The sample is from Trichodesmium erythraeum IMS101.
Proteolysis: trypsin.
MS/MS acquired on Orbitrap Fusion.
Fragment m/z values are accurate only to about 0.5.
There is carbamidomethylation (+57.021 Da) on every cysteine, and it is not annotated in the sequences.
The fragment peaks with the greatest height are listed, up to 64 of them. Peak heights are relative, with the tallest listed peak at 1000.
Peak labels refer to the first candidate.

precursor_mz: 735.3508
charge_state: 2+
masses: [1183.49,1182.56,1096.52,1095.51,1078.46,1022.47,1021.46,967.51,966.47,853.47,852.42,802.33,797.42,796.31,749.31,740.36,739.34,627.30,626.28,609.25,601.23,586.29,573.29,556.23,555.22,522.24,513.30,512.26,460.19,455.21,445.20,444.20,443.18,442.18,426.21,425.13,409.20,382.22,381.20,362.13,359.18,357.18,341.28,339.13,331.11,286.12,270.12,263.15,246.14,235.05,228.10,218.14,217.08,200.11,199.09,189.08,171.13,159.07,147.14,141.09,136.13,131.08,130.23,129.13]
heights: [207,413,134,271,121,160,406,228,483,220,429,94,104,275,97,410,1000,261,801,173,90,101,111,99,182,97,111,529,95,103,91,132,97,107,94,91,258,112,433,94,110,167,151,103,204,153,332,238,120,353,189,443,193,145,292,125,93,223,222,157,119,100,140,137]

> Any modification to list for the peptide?
No modification to report.

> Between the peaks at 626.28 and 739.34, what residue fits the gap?
The gap is 113.06, which matches leucine or isoleucine (L/I), residue mass 113.08.

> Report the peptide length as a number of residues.
The peptide has 13 residues.

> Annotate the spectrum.
147.14 -> y1, 218.14 -> y2, 381.20 -> y3, 512.26 -> y4, 626.28 -> y5, 739.34 -> y6, 852.42 -> y7, 966.47 -> y8, 1095.51 -> y9, 1182.56 -> y10, 159.07 -> b2, 129.13 -> y1-H2O, 609.25 -> y5-NH3, 1078.46 -> y9-NH3, 141.09 -> b2-H2O, 270.12 -> b3-H2O, 357.18 -> b4-H2O, 601.23 -> b6-NH3, 136.13 -> imm. Y, 382.22 -> y3 M+1, 513.30 -> y4 M+1, 627.30 -> y5 M+1, 740.36 -> y6 M+1, 853.47 -> y7 M+1, 967.51 -> y8 M+1, 1096.52 -> y9 M+1, 1183.49 -> y10 M+1

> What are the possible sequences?
ASESENLLNMYAK 0.99

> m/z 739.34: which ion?
The peak at m/z 739.34 is the ion y6, which here means the last 6 residues (LNMYAK), charge 1+.

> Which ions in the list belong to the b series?
b2.

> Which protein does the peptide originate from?
Glutamyl-tRNA(Gln) amidotransferase subunit A (gatA, Q113L8), residues 332 to 344.

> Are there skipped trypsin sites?
None were missed.